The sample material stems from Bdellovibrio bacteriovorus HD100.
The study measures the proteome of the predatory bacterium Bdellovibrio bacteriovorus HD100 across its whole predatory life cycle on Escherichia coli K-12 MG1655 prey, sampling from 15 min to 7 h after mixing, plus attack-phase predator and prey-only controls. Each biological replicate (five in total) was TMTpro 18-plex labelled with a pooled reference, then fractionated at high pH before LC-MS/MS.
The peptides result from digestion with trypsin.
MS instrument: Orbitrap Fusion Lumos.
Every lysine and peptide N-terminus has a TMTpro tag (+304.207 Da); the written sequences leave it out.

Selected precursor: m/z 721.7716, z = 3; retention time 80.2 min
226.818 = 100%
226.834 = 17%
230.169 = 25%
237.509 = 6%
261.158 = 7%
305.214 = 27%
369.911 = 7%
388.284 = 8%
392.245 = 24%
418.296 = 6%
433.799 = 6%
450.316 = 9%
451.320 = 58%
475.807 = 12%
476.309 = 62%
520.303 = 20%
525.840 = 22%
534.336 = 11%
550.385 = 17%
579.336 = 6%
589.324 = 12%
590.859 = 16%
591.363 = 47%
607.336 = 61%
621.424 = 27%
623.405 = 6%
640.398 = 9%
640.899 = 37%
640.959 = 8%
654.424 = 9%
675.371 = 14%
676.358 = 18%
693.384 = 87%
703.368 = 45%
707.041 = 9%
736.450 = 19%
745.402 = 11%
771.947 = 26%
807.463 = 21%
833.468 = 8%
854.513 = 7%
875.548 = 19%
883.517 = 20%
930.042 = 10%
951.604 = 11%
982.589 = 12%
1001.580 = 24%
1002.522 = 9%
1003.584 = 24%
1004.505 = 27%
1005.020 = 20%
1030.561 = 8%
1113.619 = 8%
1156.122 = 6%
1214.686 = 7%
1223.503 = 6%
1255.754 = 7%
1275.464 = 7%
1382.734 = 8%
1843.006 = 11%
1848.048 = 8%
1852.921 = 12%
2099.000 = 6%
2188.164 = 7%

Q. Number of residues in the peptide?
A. Residue count: 11.

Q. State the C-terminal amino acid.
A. The residue is lysine (K).

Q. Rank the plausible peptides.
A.
1. KVDVMVFDAVK - almost certain

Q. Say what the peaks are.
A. 305.214 cleaved tag, 451.320 y1, 476.309 b3^2+, 525.840 b4^2+, 550.385 y2, 591.363 b5^2+, 621.424 y3, 640.899 b6^2+, 736.450 y4, 771.947 b8^2+, 807.463 b9^2+, 883.517 y5, 951.604 b3, 982.589 y6, 1113.619 y7